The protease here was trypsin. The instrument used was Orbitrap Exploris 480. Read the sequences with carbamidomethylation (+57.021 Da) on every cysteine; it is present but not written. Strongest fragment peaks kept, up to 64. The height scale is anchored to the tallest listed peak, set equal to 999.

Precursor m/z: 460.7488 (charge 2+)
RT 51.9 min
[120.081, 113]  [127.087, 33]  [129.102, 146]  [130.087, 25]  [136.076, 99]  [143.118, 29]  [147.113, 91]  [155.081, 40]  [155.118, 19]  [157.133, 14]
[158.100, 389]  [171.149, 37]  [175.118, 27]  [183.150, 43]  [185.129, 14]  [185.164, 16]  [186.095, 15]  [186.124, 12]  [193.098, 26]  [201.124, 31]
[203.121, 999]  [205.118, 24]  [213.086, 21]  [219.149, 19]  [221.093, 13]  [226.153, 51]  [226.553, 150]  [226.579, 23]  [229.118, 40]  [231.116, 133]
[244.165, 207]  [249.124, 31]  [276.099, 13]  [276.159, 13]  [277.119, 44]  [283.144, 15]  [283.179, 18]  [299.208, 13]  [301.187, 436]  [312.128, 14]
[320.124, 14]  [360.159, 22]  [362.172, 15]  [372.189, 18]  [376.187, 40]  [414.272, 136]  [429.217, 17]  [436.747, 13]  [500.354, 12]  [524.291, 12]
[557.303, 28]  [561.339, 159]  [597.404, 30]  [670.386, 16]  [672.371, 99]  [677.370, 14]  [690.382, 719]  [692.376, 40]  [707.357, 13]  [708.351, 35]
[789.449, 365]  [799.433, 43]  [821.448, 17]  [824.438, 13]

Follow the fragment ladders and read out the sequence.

For precursor m/z 460.7488 and charge 2+: neutral mass 919.483 Da.

Starting from water plus a proton (19.018), the y series reads from the C-terminus:
y1 147.113: +128.095 = K
y2 244.165: +97.052 = P
y3 301.187: +57.022 = G
y4 414.272: +113.085 = L/I
y5 561.339: +147.067 = F
y6 690.382: +129.043 = E
y7 789.449: +99.067 = V
Intact peptide (MH+) less the final y ion: 131.04 = M

Reading the b ions from the N-terminus, with a proton (1.007) as the start:
b2 231.116: +230.109 = tentatively E + T, or M + V, order unknown
b3 360.159: +129.043 = E

Matched peptide: MVEFIGPK. Calculated mass: 919.484 Da. Caveat: nothing in these steps tells L from I.

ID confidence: 99%
Labelled peaks: 120.08 = imm F, 127.09 = int(GP-28), 129.10 = y1-18, 130.09 = y1-17, 147.11 = y1, 155.08 = int(GP), 201.12 = int(VE-28), 203.12 = a2, 226.15 = y2-18, 229.12 = int(VE), 231.12 = b2, 244.17 = y2, 249.12 = int(EF-28), 277.12 = int(EF), 301.19 = y3, 360.16 = b3, 376.19 = int(VEF), 414.27 = y4, 561.34 = y5, 672.37 = y6-18, 690.38 = y6, 789.45 = y7